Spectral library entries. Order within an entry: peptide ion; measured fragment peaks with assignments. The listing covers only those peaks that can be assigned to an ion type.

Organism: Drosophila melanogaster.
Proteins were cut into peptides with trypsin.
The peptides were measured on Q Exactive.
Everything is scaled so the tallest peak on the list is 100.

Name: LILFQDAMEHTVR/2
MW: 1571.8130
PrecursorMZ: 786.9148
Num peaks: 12
110.072 26 imm(H)
120.081 40 imm(F)
175.119 43 y1
199.181 100 a2
227.175 32 b2
340.260 30 b3
617.289 41 y10++
673.831 53 y11++
843.406 50 y7
958.438 42 y8
1086.490 50 y9
1233.556 58 y10
Confidence: confident, 99%

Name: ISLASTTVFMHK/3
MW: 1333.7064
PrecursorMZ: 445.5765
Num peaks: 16
110.072 24 imm(H)
120.081 78 imm(F)
129.102 50 y1-H2O
130.086 9 y1-NH3
147.113 21 y1
173.128 100 a2
201.123 52 b2
266.161 9 y2-H2O
272.160 10 int SLA
284.171 21 y2
415.212 9 y3
562.282 29 y4
661.346 10 y5
762.391 9 y6
950.469 6 y8
1021.505 8 y9
Confidence: confident, 99%